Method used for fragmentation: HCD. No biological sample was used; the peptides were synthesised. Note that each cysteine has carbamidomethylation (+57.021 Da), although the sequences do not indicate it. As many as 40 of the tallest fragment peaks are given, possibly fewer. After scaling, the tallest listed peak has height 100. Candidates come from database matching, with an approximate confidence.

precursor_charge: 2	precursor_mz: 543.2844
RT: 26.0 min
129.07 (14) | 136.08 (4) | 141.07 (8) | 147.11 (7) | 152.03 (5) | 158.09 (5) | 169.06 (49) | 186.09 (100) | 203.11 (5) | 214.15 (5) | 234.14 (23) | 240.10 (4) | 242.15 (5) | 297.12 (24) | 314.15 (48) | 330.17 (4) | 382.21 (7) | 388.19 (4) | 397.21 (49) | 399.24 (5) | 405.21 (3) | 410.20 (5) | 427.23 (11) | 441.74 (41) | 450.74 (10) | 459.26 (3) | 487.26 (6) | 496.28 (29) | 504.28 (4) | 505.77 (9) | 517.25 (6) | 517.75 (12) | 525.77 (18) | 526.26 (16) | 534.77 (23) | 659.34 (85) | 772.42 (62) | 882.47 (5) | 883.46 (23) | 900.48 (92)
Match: GQQIYVYSK (confidence 99%)
Modifications: none
Formula: C50H76N12O15
Theoretical neutral mass: 1084.5553 Da
Cleavages seen: 7 of 8
Order not fixed by the main ion series: G1-Q2
Ions assigned:
m/z 136.08: imm Y
m/z 147.11: y1
m/z 158.09: a2
m/z 169.06: b2-17
m/z 186.09: b2
m/z 214.15: QI-28 internal
m/z 234.14: y2
m/z 242.15: QI internal
m/z 297.12: b3-17
m/z 314.15: b3
m/z 330.17: y5^2
m/z 397.21: y3
m/z 399.24: a4
m/z 405.21: QIY internal
m/z 410.20: b4-17
m/z 427.23: b4
m/z 441.74: y7-18^2
m/z 450.74: y7^2
m/z 496.28: y4
m/z 504.28: QIYV internal
m/z 505.77: y8-18^2
m/z 534.77: parent-17^2
m/z 659.34: y5
m/z 772.42: y6
m/z 882.47: y7-18
m/z 883.46: y7-17
m/z 900.48: y7